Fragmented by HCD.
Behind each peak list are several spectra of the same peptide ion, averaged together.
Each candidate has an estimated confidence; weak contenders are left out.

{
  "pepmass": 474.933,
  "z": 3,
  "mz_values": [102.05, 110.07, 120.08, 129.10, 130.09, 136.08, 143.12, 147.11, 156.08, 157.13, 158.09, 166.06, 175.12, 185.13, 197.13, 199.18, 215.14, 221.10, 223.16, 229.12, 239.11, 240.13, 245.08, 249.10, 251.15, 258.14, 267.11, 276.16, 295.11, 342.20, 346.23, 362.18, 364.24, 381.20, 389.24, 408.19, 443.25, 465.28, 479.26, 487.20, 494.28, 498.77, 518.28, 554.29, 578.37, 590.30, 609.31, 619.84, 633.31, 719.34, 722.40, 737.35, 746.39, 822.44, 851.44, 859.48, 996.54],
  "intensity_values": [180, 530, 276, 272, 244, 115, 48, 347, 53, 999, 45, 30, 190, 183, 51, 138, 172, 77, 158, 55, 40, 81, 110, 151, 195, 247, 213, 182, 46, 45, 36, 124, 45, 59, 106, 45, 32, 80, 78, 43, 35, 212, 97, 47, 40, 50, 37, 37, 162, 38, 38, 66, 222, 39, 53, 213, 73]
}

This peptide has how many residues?
Residue count: 12.

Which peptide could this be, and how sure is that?
ALLEHLIDELEK
Confidence: near certain

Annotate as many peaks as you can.
- 102.05: imm E
- 110.07: imm H
- 129.10: y1-H2O
- 130.09: y1-NH3
- 147.11: y1
- 157.13: a2
- 185.13: b2
- 223.16: int. HL-CO
- 229.12: int. ID
- 239.11: int. EH-CO
- 245.08: int. DE
- 249.10: int. EH-H2O
- 251.15: int. HL
- 258.14: y2-H2O
- 267.11: int. EH
- 276.16: y2
- 342.20: int. LID
- 364.24: int. HLI
- 389.24: y3
- 479.26: int. HLID
- 487.20: int. DELE
- 498.77: y8++
- 518.28: y4
- 554.29: y9-H2O++
- 619.84: y10++
- 633.31: y5
- 746.39: y6
- 859.48: y7
- 996.54: y8

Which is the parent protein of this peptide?
[Ribosomal protein bS18]-alanine N-acetyltransferase (rimI, P0A944), residues 83 to 94.

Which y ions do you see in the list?
y1, y2, y3, y4, y5, y6, y7, y8 and y10.